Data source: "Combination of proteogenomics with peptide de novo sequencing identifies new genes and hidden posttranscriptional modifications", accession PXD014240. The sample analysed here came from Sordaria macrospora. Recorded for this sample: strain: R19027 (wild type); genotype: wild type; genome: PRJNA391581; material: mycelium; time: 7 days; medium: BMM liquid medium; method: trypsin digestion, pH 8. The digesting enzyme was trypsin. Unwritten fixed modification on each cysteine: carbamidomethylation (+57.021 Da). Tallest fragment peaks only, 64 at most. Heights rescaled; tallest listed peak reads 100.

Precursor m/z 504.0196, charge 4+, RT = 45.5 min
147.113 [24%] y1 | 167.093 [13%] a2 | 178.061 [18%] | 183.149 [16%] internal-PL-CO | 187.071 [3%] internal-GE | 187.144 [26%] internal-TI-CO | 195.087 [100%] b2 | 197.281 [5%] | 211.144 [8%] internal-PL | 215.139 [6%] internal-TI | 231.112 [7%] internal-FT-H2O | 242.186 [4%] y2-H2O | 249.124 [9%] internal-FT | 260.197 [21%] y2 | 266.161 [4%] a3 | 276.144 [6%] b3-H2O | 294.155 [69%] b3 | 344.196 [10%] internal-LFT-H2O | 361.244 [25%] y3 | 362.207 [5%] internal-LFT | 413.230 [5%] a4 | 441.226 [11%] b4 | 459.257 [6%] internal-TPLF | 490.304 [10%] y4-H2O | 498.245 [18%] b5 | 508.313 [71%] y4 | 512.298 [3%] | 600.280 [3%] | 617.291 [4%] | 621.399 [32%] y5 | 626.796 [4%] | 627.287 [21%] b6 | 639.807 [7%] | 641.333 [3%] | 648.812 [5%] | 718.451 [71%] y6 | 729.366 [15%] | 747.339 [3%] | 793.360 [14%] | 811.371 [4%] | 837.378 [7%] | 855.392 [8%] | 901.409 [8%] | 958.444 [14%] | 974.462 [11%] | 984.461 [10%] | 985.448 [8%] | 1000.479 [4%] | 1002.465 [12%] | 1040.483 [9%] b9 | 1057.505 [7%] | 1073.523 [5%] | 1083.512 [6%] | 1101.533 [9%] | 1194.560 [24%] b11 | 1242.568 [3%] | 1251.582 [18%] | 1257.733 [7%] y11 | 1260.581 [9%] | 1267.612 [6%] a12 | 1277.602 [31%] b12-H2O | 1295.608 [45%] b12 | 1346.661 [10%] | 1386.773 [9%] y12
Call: GHVFGEEQRPGTPLFTIK
Confidence in the match: 99%
Lower-ranked matches: none
Mods: none; Formula: C92H141N25O26; Theoretical neutral mass: 2012.0480 Da; Error: +0.7 ppm; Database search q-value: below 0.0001